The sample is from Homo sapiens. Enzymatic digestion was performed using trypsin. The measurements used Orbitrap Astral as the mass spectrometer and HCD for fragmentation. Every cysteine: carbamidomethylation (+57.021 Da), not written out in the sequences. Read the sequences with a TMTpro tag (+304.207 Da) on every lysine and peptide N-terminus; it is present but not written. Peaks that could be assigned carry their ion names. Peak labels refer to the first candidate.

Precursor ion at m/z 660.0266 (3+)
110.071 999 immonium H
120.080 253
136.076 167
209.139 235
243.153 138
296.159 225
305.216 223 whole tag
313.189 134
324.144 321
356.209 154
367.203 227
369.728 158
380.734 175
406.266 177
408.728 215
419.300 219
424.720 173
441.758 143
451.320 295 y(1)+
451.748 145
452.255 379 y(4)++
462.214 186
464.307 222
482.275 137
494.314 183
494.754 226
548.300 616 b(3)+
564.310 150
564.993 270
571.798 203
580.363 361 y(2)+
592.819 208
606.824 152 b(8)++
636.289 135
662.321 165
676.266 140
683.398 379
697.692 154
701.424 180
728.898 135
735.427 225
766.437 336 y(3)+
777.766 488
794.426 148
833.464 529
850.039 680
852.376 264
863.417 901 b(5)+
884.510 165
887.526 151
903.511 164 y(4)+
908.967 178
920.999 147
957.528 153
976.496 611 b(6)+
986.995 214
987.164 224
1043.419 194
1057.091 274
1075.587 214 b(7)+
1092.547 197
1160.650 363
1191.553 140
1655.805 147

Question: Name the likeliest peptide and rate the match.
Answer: {"N(+0.98)GAWEIVHWEK": 0.95}

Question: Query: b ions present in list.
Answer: b3, b5, b6, b7 and b8.

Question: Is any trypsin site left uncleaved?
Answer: No missed sites.